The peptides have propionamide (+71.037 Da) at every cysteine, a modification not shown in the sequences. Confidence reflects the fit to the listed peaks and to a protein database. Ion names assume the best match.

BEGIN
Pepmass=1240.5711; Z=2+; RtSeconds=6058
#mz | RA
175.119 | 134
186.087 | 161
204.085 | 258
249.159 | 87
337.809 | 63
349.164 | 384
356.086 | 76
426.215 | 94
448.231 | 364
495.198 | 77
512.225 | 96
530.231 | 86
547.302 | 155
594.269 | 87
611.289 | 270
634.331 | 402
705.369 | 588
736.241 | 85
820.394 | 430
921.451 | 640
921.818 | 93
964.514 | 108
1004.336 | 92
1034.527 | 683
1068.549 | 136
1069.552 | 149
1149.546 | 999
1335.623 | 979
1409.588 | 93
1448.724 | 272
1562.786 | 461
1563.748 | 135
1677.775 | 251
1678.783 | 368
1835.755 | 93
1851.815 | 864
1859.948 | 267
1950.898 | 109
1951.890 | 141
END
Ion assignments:
175.119  y1 +R
349.164  y2 +C
448.231  y3 +V
547.302  y4 +V
634.331  y5 +S
705.369  y6 +A
820.394  y7 +D
921.451  y8 +T
1034.527  y9 +L
1149.546  y10 +D
1335.623  y11 +W
1448.724  y12 +L
1562.786  y13 +N
1677.775  y14 +D
1851.815  y15 +C
1950.898  y16 +V
186.087  b2 +GQ
530.231  b5 +WGT
512.225  b5-H2O
611.289  b6-H2O
1678.783  y14 13C
1951.890  y16 13C
Candidate peptides:
* GQWGTVCDNLWDLTDASVVCR, 99%
Mass error: +0.7 ppm | Bonds covered: 17 of 20 | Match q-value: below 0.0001 | Measured neutral mass: 2479.128 Da

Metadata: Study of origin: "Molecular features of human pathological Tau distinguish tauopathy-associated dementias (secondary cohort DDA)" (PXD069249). The sample analysed here came from Homo sapiens. Pathological Tau was isolated from post-mortem brain tissue of people with different tauopathies to find disease-specific molecular features. This subset compares progressive supranuclear palsy, corticobasal degeneration and Pick's disease in one brain region (Brodmann area 39). Conditions of this sample: material: brain tissue, Brodmann area 39; extract: sarkosyl-insoluble fraction; clinical group: Pick's disease. Digestion: trypsin. These are HCD spectra acquired on Q Exactive HF.